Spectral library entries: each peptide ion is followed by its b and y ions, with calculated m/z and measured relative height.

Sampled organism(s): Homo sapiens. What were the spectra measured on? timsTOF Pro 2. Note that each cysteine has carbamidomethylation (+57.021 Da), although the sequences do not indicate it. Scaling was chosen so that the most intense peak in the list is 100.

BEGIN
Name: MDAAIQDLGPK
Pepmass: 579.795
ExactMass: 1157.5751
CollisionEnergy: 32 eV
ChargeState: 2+
#peak_mz;RA;ion
529.298;100;y5
247.075;83;b2
657.357;83;y6
770.441;77;y7
915.424;73;b9
502.233;62;b5
318.112;55;b3
841.478;48;y8
414.271;45;y4
1027.542;39;y10
912.515;38;y9
END

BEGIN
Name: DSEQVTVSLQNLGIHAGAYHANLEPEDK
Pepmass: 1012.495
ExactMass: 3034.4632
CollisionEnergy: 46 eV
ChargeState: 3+
#peak_mz;RA;ion
1139.067;100;y21(2+)
776.363;67;y14(2+)
460.167;65;b4
1095.551;65;y20(2+)
974.979;56;y18(2+)
1188.601;55;y22(2+)
1096.540;49;b21(2+)
915.442;48;y8
1239.125;46;y23(2+)
917.958;46;y17(2+)
1039.009;46;y19(2+)
1061.022;45;b20(2+)
488.235;44;y4
559.236;44;b5
660.284;38;b6
759.352;32;b7
861.416;31;y16(2+)
1087.527;17;b10
844.405;15;y7
END

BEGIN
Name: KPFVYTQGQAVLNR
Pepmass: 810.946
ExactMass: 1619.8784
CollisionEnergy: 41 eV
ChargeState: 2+
#peak_mz;RA;ion
885.490;100;y8
402.246;83;y3
373.223;69;b3
700.410;65;y6
635.355;57;b5
472.292;54;b4
501.314;50;y4
1248.670;49;y11
757.432;46;y7
921.483;36;b8
1395.738;34;y12
736.403;33;b6
1446.774;30;b13
986.538;30;y9
1149.601;21;y10
572.352;18;y5
1120.579;15;b10
864.461;4;b7
END

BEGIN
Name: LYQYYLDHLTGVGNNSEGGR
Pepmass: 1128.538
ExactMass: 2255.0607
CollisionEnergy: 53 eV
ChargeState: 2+
#peak_mz;RA;ion
1297.624;100;y13
568.277;70;b4
889.412;69;y9
405.213;66;b3
1412.651;54;y14
959.451;48;b7
505.237;47;y5
731.340;47;b5
733.322;44;y7
1096.510;38;b8
790.344;35;y8
844.424;29;b6
946.434;22;y10
1160.565;22;y12
1047.481;21;y11
1209.594;5;b9
END

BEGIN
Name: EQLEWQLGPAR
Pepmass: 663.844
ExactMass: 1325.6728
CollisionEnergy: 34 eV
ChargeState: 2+
#peak_mz;RA;ion
827.452;100;y7
400.230;49;y4
513.314;45;y5
956.495;44;y8
641.373;39;y6
1069.579;38;y9
686.314;15;b5
END

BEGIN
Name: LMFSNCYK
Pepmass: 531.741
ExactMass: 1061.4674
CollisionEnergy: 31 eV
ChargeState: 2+
#peak_mz;RA;ion
818.350;100;y6
671.282;60;y5
949.391;47;y7
310.176;25;y2
470.207;25;y3
584.250;21;y4
END

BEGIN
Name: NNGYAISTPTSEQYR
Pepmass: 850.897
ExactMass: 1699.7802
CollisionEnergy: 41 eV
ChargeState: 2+
#peak_mz;RA;ion
338.182;100;y2
1068.496;99;y9
449.178;98;b4
466.241;93;y3
633.299;76;b6
981.464;71;y8
1181.580;70;y10
520.215;62;b5
880.416;62;y7
595.283;50;y4
1252.617;49;y11
END

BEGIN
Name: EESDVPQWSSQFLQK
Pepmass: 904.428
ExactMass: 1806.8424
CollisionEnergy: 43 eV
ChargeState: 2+
#peak_mz;RA;ion
461.151;100;b4
837.446;60;y7
1248.637;42;y10
560.220;42;b5
535.324;41;y4
346.124;33;b3
750.414;33;y6
1023.526;33;y8
1058.443;32;b9
663.382;28;y5
1151.584;23;y9
971.411;18;b8
388.255;16;y3
1145.475;3;b10
END

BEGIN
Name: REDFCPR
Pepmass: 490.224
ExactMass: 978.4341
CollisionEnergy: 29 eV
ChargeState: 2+
#peak_mz;RA;ion
694.298;100;y5
401.178;84;b3
432.202;84;y3
548.246;82;b4
708.277;71;b5
579.271;52;y4
END

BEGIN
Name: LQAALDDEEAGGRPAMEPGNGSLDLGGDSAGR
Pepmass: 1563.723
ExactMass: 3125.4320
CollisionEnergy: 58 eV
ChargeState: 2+
#peak_mz;RA;ion
732.363;100;y8
390.210;82;y4
303.178;79;y3
1056.484;45;b10
619.279;37;y7
END

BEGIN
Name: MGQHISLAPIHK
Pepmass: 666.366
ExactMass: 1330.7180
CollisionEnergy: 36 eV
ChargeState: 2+
#peak_mz;RA;ion
838.424;100;b8
765.462;78;y7
878.546;66;y8
284.172;62;y2
567.271;46;b5
1048.561;37;b10
END

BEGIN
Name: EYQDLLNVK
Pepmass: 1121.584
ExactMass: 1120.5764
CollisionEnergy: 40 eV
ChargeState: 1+
#peak_mz;RA;ion
473.308;100;y4
975.478;81;b8
360.224;75;y3
701.419;68;y6
536.199;54;b4
762.367;50;b6
876.410;18;b7
END